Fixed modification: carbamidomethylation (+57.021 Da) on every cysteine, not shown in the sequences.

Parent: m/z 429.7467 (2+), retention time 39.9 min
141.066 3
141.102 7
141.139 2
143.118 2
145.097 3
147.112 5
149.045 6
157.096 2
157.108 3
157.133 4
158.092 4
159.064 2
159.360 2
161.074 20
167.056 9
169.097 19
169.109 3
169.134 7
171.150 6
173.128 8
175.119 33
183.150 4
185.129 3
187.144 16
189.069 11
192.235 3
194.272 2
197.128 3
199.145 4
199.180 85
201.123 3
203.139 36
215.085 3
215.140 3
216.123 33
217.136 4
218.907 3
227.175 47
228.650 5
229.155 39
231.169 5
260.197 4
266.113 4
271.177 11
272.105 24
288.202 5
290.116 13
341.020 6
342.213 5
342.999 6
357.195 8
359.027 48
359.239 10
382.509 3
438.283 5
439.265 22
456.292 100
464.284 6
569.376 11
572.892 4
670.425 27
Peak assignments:
  175.119 y1 +R
  288.202 y2 +L
  359.239 y3 +A
  456.292 y4 +P
  228.650 y4++
  569.376 y5 +I
  670.425 y6 +T
  189.069 b2 +GM
  290.116 b3 +T
  157.108 y1-H2O
  158.092 y1-NH3
  271.177 y2-NH3
  342.213 y3-NH3
  438.283 y4-H2O
  439.265 y4-NH3
  272.105 b3-H2O
  161.074 a2
Sequences that fit:
- GMTIPALR: confident, 99%
Modifications: none
Formula: C37H67N11O10S
Calculated monoisotopic mass: 857.4793 Da
Mass error: -0.5 ppm
Bonds covered: 6 of 7
From protein: glutamate--tRNA ligase (MMYC01_207273, A0A175VZ50)
Taxon: Madurella mycetomatis

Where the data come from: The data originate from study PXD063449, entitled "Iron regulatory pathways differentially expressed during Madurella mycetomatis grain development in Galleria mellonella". The sample is from Madurella mycetomatis. Proteolysis was carried out with trypsin. Instrument used: Q Exactive. Fragmentation used: HCD.